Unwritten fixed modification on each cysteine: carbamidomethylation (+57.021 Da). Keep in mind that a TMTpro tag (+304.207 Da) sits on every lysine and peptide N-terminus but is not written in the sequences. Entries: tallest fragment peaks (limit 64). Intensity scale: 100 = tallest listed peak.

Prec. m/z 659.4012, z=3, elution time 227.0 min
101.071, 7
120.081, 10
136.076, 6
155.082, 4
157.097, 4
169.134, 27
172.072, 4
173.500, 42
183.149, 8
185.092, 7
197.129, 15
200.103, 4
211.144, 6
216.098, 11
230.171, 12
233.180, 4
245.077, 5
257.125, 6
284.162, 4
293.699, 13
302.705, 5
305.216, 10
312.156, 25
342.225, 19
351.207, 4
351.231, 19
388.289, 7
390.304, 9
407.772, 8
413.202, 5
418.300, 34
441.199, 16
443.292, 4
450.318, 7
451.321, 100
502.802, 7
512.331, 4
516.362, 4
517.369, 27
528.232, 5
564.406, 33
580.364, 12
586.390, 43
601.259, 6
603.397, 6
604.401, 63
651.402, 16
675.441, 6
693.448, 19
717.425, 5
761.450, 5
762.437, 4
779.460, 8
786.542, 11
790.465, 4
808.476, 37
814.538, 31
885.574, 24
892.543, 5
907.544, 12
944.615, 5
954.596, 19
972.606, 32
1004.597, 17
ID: LVSPLASPVDEIK (confidence 99%)
Modified residues: only the fixed ones
Chemical formula: C78[13C]14H156N16[15N]4O26
Mass error: -1.7 ppm
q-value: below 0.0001
Source protein: Protein ELYS (Ahctf1, Q8CJF7)
Location: 2196-2208
Residues the ladder does not order: P4-L5
Matched peaks:
451.321	y1+
564.406	y2+
693.448	y3+
808.476	y4+
907.544	y5+
1004.597	y6+
502.802	y6++
418.300	b1+
517.369	b2+
604.401	b3+
814.538	b5+
885.574	b6+
972.606	b7+
675.441	y3-H2O+
790.465	y4-H2O+
586.390	b3-H2O+
954.596	b7-H2O+
390.304	a1+
786.542	a5+
944.615	a7+
157.097	SP-CO internal
169.134	PV-CO internal
183.149	PL-CO internal
185.092	SP internal
197.129	PV internal
211.144	PL internal
245.077	DE internal
284.162	VSP internal
312.156	PVD internal
441.199	PVDE internal
305.216	cleaved tag

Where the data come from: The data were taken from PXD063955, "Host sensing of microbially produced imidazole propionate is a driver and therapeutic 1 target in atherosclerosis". Organism: Mus musculus. Digestion: trypsin. Mass spectrometer: Orbitrap Fusion. Fragmentation method: HCD.